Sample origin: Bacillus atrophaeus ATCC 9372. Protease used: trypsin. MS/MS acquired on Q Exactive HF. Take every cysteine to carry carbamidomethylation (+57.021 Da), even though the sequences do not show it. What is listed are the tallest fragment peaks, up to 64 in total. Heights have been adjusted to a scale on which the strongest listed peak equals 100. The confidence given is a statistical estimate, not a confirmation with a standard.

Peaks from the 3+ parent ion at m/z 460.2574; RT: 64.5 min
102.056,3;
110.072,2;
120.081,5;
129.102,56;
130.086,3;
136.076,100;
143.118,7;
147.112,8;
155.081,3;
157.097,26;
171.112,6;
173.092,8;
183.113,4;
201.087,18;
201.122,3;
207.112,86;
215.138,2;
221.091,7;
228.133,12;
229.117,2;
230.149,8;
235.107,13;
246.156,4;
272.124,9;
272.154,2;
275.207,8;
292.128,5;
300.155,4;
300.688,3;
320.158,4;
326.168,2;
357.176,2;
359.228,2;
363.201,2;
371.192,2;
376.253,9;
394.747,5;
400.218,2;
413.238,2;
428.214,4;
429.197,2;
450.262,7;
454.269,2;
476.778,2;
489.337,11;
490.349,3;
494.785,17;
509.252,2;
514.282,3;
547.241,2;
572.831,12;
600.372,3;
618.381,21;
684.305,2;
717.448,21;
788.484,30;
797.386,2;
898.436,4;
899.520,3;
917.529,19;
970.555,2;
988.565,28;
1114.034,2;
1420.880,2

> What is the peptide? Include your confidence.
AYGVAEAVELTKK (prob. 99%)

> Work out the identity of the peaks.
147.112,y1
275.207,y2
376.253,y3
489.337,y4
618.381,y5
717.448,y6
359.228,y6^2+
788.484,y7
394.747,y7^2+
917.529,y8
988.565,y9
494.785,y9^2+
572.831,y11^2+
235.107,b2
292.128,b3
129.102,y1-H2O
130.086,y1-NH3
600.372,y5-H2O
300.688,y5-H2O^2+
899.520,y8-H2O
450.262,y8-H2O^2+
970.555,y9-H2O
207.112,a2
143.118,VA-CO internal
157.097,GV internal
171.112,VA internal
173.092,AE-CO internal
201.087,AE internal
201.122,VE-CO internal
215.138,LT internal
221.091,YG internal
228.133,GVA internal
229.117,VE internal
230.149,TK internal
272.124,AEA internal
300.155,VAE internal
320.158,YGV internal
357.176,GVAE internal
371.192,VAEA internal
413.238,AVEL internal
429.197,EAVE internal
102.056,immonium E
136.076,immonium Y